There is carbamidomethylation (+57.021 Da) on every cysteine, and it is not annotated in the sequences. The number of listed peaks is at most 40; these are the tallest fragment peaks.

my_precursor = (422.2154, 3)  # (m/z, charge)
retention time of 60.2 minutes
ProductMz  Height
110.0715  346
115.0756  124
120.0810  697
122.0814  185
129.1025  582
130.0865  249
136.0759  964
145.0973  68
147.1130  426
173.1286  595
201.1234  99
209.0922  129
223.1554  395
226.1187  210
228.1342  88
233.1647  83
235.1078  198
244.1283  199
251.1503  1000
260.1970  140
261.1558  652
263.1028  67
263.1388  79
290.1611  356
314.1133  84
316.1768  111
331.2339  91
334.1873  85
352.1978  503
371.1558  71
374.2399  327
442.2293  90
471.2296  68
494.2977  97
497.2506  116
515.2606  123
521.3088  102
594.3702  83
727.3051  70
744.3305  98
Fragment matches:
  110.0715 H immonium
  120.0810 F immonium
  129.1025 y1-H2O
  130.0865 y1-NH3
  136.0759 Y immonium
  147.1130 y1
  223.1554 a2
  228.1342 internal IN
  235.1078 internal DF-CO
  244.1283 y2-NH3
  251.1503 b2
  261.1558 y2
  263.1028 internal DF
  334.1873 b3-H2O
  352.1978 b3
  374.2399 y3
  497.2506 b4-H2O
  515.2606 b4
  521.3088 y4
  727.3051 b6-NH3
  744.3305 b6
Candidates, best first:
1. HLTYNDFINK: 99%
Mods: none
Calculated monoisotopic mass: 1263.6248 Da
Bonds covered: 7 of 9
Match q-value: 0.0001
Species: Mus musculus
Neutral mass: 1263.624 Da

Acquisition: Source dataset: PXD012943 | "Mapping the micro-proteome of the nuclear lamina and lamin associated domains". Biological source: Mus musculus. The protein sample was treated with trypsin for digestion. Instrument: LTQ Orbitrap; fragmentation: HCD.